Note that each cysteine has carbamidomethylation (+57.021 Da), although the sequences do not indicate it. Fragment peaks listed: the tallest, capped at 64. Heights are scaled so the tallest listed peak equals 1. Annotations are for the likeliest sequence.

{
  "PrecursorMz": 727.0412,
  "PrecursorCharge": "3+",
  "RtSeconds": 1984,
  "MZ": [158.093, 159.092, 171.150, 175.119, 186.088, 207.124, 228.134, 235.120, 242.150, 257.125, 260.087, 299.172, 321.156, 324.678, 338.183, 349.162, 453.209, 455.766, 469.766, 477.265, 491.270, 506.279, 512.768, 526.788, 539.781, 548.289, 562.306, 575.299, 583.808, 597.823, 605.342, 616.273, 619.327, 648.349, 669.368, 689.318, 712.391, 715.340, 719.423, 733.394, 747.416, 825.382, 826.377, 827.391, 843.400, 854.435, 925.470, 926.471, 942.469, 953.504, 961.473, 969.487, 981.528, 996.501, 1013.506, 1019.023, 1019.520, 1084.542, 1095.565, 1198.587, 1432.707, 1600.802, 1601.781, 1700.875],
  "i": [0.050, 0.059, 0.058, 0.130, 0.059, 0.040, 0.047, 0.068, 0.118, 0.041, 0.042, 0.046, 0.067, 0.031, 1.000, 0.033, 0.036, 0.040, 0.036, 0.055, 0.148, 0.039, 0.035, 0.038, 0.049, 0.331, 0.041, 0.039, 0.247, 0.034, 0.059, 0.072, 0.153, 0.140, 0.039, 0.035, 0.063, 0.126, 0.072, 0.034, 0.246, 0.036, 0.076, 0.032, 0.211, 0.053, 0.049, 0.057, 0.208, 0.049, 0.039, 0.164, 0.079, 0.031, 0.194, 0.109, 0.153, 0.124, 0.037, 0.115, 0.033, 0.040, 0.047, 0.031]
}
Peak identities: 175.119 y1; 338.183 y2; 453.209 y3; 616.273 y4; 715.340 y5; 843.400 y6; 942.469 y7; 1013.506 y8; 1084.542 y9; 1198.587 y10; 1432.707 y12; 969.487 y16++; 1019.023 y17++; 242.150 b2; 648.349 b5; 324.678 b5++; 747.416 b6; 981.528 b8; 491.270 b8++; 1095.565 b9; 548.289 b9++; 583.808 b10++; 619.327 b11++; 158.093 y1-NH3; 321.156 y2-NH3; 826.377 y6-NH3; 539.781 b9-NH3++; 575.299 b10-NH3++; 719.423 a6; 186.088 int NA; 207.124 int PH-CO; 228.134 int VQ; 235.120 int PH; 257.125 int NAA; 299.172 int AVQ; 349.162 int PHN; 1019.520 y17++ 13C
Candidate sequences: {"[Carbamyl]-VVSYRVPHNAAVQVYDYR": "very strong, 99%"}
PTMs: carbamylation on the N-terminus
Formula: C98H147N29O28
Monoisotopic mass: 2178.0970 Da
Precursor mass error: +2.2 ppm
Explained intensity: 81%
Backbone bonds with an ion: 14 of 17
Protein's organism: Homo sapiens
Observed mass: 2178.102 Da

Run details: The analysed material came from Homo sapiens. Conditions of this sample: material: lung tissue; clinical group: lung squamous cell carcinoma tumor; method: label-free LC-MS/MS, Q Exactive, basic reversed-phase fractionation; fraction: bRPLC fraction 02. The proteins were cleaved with trypsin. Peptide fragmentation: HCD.